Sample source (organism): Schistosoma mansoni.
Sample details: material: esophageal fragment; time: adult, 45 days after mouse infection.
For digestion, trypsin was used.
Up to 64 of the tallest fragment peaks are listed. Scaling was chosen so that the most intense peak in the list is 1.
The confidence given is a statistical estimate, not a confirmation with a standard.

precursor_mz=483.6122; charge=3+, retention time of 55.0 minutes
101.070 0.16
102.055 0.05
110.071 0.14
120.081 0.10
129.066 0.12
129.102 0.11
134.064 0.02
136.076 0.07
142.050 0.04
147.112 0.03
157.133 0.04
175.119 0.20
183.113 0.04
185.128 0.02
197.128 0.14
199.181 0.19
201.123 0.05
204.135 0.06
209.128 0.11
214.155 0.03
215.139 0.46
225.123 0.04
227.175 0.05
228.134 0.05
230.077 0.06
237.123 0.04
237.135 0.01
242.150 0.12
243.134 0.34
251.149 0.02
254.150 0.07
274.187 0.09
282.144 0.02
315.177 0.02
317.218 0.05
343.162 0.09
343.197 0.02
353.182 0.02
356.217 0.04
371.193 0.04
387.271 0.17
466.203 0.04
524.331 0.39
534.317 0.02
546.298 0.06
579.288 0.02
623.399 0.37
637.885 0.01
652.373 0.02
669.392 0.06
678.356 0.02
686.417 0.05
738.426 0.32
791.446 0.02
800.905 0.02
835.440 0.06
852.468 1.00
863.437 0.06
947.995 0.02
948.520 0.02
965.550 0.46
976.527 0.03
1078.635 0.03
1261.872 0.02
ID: GAIEIINDVHLVR
Posterior probability: 0.99
Close rivals: nothing close
PTMs: none | Calculated monoisotopic mass: 1447.8147 Da | Error: +0.0 ppm | Explained intensity: 80% | Bond coverage: 11 of 12 | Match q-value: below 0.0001 | From protein: 60S acidic ribosomal protein P0 (C4PZS5) | Protein positions: 150-162 | Observed mass: 1447.815 Da | Order not shown by the fragments: G1-A2
Assigned peaks: 101.070 a2+, 102.055 E immonium, 110.071 H immonium, 129.066 b2+, 157.133 AI-CO internal, 175.119 y1+, 185.128 AI internal, 199.181 II-CO internal, 214.155 a3+, 215.139 IE-CO internal, 225.123 IE-H2O internal, 227.175 II internal, 228.134 IN internal, 230.077 ND internal, 237.135 VH internal, 242.150 b3+, 243.134 IE internal, 251.149 HL internal, 274.187 y2+, 343.162 IND internal, 343.197 a4+, 353.182 b4-H2O+, 356.217 IEI internal, 371.193 b4+, 387.271 y3+, 466.203 NDVH internal, 524.331 y4+, 623.399 y5+, 652.373 y11-NH3++, 738.426 y6+, 835.440 y7-NH3+, 852.468 y7+, 948.520 y8-NH3+, 965.550 y8+, 1078.635 y9+